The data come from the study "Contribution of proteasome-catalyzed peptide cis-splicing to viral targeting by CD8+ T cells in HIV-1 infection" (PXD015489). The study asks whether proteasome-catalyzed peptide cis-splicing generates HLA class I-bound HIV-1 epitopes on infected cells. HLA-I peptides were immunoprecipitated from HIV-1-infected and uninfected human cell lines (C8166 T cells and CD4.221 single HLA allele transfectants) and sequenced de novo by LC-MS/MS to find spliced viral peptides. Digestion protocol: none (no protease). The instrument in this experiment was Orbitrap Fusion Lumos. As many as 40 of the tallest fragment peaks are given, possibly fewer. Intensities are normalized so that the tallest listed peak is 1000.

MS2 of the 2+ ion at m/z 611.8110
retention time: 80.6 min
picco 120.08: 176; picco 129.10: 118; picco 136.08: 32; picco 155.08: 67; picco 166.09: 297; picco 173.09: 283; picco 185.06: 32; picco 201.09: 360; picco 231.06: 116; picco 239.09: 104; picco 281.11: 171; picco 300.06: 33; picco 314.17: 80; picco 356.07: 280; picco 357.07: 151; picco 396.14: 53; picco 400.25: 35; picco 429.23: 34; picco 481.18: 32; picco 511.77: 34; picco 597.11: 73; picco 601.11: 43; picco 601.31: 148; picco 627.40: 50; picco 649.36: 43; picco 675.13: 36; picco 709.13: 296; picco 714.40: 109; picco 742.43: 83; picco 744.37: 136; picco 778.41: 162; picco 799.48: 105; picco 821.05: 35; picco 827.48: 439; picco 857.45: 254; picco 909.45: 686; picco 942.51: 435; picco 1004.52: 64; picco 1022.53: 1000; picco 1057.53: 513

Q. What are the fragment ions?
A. 120.08 imm(F), 166.09 y1, 173.09 a2, 201.09 b2, 231.06 internal-DD, 281.11 y2, 314.17 b3, 396.14 y3, 511.77 y8++, 601.31 b5, 714.40 b6, 778.41 y6, 799.48 a7, 827.48 b7, 909.45 y7, 942.51 b8, 1004.52 y8-H2O, 1022.53 y8, 1057.53 b9

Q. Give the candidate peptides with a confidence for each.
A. AEIMRLLDDF
Estimated confidence: confident